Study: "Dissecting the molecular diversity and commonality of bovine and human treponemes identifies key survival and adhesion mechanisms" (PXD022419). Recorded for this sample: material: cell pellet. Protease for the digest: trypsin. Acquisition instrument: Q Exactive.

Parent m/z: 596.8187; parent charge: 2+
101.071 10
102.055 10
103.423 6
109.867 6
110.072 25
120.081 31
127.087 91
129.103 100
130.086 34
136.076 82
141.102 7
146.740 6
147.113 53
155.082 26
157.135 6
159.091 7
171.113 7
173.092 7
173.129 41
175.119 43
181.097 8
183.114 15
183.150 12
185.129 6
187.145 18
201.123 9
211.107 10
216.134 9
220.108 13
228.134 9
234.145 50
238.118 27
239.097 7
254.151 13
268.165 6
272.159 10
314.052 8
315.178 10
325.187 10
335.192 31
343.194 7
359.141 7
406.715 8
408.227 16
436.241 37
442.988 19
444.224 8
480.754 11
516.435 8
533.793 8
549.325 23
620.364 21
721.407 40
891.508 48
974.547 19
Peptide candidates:
1. GPM(ox)GLTALTTSK - high
PTMs: oxidation on M3
Elemental formula: C50H89N13O18S
Error: +5.0 ppm
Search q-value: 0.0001
Source protein: Gamma-glutamyl phosphate reductase (proA, A0A0B7GY54)
Annotated peaks: y1-H2O = 129.103, a2 = 127.087, y1 = 147.113, y2 = 234.145, y9 = 891.508, y7 = 721.407, y4 = 436.241, y1-NH3 = 130.086, y3 = 335.192, b3-CH4SO = 238.118, b2 = 155.082, y5 = 549.325, y6 = 620.364, y10-CH4SO = 974.547, b5-CH4SO = 408.227, int(GLT-H2O) = 254.151, int(GLT) = 272.159, y2-H2O = 216.134, b4 = 359.141, int(TA) = 173.092, int(GL) = 171.113, int(AL) = 185.129, int(AL-CO) = 157.135